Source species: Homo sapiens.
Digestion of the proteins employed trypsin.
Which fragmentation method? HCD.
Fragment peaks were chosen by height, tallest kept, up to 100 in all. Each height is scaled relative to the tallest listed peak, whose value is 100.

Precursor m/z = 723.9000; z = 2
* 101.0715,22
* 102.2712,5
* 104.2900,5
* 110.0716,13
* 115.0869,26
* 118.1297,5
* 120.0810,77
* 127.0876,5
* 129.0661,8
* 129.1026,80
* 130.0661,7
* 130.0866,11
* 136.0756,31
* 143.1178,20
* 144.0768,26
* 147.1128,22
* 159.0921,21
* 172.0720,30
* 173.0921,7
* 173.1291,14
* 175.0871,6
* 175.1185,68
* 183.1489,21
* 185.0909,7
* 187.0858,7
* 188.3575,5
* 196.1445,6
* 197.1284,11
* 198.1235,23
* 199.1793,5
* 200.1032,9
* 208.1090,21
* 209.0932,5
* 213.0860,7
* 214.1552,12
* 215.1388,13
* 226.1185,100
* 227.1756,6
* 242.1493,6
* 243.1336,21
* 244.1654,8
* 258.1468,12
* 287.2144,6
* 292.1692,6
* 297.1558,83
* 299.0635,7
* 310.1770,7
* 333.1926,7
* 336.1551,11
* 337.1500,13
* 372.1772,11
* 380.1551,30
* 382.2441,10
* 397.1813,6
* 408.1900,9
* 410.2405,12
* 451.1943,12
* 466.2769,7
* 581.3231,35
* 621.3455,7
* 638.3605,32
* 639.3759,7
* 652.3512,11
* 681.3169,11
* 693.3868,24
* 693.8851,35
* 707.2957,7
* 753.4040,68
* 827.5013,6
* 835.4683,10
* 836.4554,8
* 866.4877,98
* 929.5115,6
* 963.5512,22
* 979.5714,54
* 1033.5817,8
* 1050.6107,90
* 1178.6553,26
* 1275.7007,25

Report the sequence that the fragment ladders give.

Precursor m/z 723.9000, charge 2+, neutral mass 1445.785 Da.

y series from the C-terminal end, starting value H2O + H+ (19.018):
y1 175.1185: +156.1007 = R
y3 466.2769: +291.1584 = a gap that may be K + Y (this step gives no order)
y4 652.3512: +186.0743 = W
y5 753.4040: +101.0528 = T
y6 866.4877: +113.0837 = L/I
y7 979.5714: +113.0837 = L/I
y8 1050.6107: +71.0393 = A
y9 1178.6553: +128.0446 = Q
y10 1275.7007: +97.0454 = P
Between the last y ion and the whole peptide (MH+): 171.09 = an unread stretch

The b series is read from the N-terminus and starts from a proton (1.007):
b? 172.0720: +171.0647 = a gap that may be G + N (this step gives no order)
b? 397.1813: +225.1093 = a gap that may be P + Q (this step gives no order)

Sequence with mass gaps: [171.0647 Da]PQALLTW[291.1584 Da]R. L stands for leucine or isoleucine, which have the same mass.

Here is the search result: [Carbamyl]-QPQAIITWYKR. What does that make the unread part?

- [Carbamyl]-Q: calculated 171.064, observed 171.0647
- YK: calculated 291.158, observed 291.1584
Its calculated mass is 1445.778 Da, and the precursor gives 1445.785.

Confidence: 99%
Fragment matches:
* 101.07 = imm(Q)
* 136.08 = imm(Y)
* 144.08 = a1
* 159.09 = imm(W)
* 172.07 = b1
* 175.12 = y1
* 197.13 = internal-IT-H2O
* 198.12 = internal-PQ-CO
* 199.18 = internal-II-CO
* 200.10 = internal-QA
* 215.14 = internal-IT
* 226.12 = internal-PQ
* 227.18 = internal-II
* 297.16 = internal-PQA
* 380.16 = b3-NH3
* 397.18 = b3
* 410.24 = internal-PQAI
* 451.19 = b4-NH3
* 466.28 = y3
* 581.32 = y9-NH3^2+
* 638.36 = y10^2+
* 652.35 = y4
* 753.40 = y5
* 866.49 = y6
* 979.57 = y7
* 1033.58 = y8-NH3
* 1050.61 = y8
* 1178.66 = y9
* 1275.70 = y10